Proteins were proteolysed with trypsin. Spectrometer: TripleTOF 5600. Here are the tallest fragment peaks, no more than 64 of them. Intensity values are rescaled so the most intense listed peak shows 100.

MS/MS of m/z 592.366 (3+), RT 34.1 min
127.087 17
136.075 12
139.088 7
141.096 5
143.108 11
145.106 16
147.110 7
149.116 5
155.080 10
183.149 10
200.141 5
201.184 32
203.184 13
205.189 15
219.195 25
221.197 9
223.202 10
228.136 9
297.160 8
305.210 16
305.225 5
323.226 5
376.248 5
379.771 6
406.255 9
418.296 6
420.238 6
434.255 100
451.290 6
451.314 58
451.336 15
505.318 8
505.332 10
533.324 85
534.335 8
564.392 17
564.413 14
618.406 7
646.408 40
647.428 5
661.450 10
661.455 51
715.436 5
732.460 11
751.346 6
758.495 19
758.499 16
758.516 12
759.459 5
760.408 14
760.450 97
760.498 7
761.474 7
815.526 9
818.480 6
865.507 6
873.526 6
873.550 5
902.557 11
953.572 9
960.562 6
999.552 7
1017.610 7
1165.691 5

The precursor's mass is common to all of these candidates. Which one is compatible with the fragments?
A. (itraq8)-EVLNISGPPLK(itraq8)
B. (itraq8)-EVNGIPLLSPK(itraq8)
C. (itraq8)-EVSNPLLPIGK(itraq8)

A, sequence (itraq8)-EVLNISGPPLK(itraq8). The matched b and y ions number 12 for A, 3 for B and 3 for C.

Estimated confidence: high
Ion assignments: 127.087 -> internal GP-CO, 155.080 -> internal GP, 305.210 -> whole tag, 406.255 -> a1, 434.255 -> b1, 451.314 -> y1, 505.332 -> a2, 533.324 -> b2, 564.392 -> y2, 618.406 -> a3, 646.408 -> b3, 661.455 -> y3, 758.499 -> y4, 760.450 -> b4, 815.526 -> y5, 873.526 -> b5, 902.557 -> y6, 960.562 -> b6